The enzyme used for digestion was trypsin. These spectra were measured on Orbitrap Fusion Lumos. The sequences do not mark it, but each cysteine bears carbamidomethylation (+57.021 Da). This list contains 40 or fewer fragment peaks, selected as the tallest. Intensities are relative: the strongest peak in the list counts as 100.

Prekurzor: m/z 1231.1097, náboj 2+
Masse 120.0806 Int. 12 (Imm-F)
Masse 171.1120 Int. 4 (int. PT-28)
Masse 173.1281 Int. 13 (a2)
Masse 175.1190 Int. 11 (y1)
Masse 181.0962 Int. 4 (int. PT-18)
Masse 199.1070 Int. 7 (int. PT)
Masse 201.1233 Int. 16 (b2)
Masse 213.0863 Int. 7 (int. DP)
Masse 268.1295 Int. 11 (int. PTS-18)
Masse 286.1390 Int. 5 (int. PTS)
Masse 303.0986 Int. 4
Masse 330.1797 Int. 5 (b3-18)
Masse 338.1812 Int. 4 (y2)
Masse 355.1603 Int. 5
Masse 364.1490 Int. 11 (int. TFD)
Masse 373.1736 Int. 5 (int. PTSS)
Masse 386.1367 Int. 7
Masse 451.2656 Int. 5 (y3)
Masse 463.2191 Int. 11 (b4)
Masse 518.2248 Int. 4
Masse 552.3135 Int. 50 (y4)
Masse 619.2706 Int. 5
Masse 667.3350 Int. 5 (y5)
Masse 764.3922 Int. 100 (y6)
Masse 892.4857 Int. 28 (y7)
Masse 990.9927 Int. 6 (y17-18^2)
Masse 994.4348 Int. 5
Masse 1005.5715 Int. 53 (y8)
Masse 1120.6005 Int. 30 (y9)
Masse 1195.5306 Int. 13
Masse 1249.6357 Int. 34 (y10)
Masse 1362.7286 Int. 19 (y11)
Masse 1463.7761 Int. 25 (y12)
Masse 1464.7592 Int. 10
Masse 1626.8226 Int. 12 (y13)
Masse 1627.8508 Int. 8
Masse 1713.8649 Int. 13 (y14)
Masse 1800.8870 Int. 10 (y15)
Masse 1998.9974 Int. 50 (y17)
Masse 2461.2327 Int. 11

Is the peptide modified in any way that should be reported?
No reportable modification.

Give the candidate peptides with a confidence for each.
1. VTFDPTSSYTLEDLKPDTLYR | 99%

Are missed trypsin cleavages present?
Zero missed sites.

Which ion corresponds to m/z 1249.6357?
That peak, m/z 1249.6357, is y10: the last 10 residues (EDLKPDTLYR), charge 1+.

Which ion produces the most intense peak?
The signal at m/z 764.3922 is annotated y6: the last 6 residues (PDTLYR), charge 1+.